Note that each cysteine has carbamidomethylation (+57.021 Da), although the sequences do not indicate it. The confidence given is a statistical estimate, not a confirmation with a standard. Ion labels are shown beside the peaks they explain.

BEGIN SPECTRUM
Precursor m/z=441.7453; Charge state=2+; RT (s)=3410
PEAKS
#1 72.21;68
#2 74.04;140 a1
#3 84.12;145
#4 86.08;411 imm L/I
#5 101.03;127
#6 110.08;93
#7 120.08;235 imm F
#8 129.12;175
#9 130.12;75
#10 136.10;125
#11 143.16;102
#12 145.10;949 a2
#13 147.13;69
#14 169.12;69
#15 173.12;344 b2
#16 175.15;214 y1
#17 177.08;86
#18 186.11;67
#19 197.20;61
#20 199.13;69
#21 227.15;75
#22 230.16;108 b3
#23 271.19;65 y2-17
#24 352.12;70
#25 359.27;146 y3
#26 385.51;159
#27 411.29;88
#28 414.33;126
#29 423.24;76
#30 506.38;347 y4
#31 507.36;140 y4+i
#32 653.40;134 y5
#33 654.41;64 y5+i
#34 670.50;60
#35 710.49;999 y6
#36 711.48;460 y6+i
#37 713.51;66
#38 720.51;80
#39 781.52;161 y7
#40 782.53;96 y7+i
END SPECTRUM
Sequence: TAGFFALR (confidence 0.99)
Modifications: none | Formula: C42H63N11O10 | Calculated mass: 881.4759 Da | Backbone bonds with an ion: 6 of 7 | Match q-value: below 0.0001 | Protein match: Uncharacterized protein (TGME49_253140, S8F7L6) | Protein positions: 1218-1225 | Species: Toxoplasma gondii | Precursor neutral mass: 881.476 Da | Residues the ladder does not order: A6-L7

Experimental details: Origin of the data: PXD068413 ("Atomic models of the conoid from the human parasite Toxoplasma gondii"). Sampled organism(s): Toxoplasma gondii. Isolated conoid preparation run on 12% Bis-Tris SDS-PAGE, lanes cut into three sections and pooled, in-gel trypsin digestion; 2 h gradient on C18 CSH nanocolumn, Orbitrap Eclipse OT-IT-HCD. Digestion: trypsin. Data acquired on Orbitrap Eclipse. Expect fragment mass errors of up to 0.5 m/z.